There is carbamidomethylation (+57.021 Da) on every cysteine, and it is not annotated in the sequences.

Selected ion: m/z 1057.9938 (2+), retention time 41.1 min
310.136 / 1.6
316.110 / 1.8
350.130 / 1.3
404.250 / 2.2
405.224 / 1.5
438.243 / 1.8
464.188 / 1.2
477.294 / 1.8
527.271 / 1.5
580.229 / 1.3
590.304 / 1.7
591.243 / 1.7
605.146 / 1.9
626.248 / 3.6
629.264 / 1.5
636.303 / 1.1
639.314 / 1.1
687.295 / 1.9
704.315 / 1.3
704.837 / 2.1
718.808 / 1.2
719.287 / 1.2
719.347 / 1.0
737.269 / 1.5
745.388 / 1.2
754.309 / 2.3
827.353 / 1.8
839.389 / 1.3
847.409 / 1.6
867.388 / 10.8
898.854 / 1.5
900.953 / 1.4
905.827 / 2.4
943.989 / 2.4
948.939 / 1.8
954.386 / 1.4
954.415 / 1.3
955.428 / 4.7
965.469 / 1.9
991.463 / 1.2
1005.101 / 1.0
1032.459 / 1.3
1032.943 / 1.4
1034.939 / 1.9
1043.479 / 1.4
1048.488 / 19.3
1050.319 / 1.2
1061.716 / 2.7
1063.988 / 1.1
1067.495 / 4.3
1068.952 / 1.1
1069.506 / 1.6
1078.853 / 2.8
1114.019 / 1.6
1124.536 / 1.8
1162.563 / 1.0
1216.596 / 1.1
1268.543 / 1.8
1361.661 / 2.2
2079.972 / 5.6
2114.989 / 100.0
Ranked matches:
#1 GEEFYQLSLGGSGAEDASIGK, probability 99%
Elemental formula: C91H139N23O35; Explained intensity: 67%; Bonds covered: 11 of 20; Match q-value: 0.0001; From protein: Sulfite reductase, beta subunit (cysI, A0A0H3C5T3); Measured neutral mass: 2113.973 Da; Order taken from the database: G1-E3, F4-Y5, G11-S12, G13-A14, D16-A17, S18-K21
Marked peaks: 316.110 (b3), 404.250 (y4), 590.304 (y6), 626.248 (b5), 719.347 (y7), 737.269 (b6-NH3), 745.388 (y16++), 754.309 (b6), 839.389 (a7), 847.409 (y9), 867.388 (b7), 954.415 (b8), 991.463 (y11), 1048.488 (y12), 1067.495 (b9), 1124.536 (b10), 2114.989 (precursor)

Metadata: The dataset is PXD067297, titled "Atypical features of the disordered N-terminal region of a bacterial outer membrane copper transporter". The analysed material came from Caulobacter vibrioides NA1000. Experimental condition: strain: NA1000; medium: PYE. Proteins were digested with trypsin. Spectra from timsTOF Pro.